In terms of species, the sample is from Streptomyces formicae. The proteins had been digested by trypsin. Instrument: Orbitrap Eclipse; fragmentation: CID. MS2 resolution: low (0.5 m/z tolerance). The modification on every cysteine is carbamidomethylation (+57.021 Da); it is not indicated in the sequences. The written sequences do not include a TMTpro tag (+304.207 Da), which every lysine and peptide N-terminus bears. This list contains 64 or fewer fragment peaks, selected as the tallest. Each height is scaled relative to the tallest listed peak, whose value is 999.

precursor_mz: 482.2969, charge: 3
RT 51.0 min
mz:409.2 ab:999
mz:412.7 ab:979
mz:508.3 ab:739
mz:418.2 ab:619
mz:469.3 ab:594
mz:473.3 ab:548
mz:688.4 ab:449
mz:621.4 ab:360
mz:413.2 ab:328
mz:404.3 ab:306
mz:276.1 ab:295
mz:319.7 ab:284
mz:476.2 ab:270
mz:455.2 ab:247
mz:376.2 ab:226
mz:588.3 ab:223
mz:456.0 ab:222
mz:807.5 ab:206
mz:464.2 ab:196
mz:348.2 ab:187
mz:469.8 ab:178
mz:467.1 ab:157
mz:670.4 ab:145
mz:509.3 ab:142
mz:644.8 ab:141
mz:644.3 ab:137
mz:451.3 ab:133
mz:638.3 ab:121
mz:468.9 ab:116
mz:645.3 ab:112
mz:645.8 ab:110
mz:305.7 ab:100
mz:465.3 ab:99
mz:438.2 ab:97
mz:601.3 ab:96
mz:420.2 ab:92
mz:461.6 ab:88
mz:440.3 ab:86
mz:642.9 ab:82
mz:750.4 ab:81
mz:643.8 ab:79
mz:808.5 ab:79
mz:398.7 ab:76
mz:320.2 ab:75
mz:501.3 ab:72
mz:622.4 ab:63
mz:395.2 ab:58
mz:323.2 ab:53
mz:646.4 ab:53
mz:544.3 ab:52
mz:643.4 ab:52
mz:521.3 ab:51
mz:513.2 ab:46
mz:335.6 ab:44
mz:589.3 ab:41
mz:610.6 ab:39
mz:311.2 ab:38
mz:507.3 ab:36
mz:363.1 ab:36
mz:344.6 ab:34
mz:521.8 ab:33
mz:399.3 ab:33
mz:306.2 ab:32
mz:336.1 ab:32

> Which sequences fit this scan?
VPHGEIGK 0.99

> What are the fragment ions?
b5^2	412.7
y2	508.3
b6^2	469.3
a2 or y6^2	473.3
y3	621.4
b1 or y5^2	404.3
b3^2	319.7
a1 or y4^2	376.2
y5	807.5
b4^2 or y7^3	348.2
y2+i	509.3
y1	451.3
b3	638.3
y4	750.4
y5+i	808.5
b2	501.3
y3+i	622.4
y7^2	521.3

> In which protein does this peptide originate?
DNA-directed RNA polymerase subunit beta (rpoB, A0A291QE99), residues 825 to 832.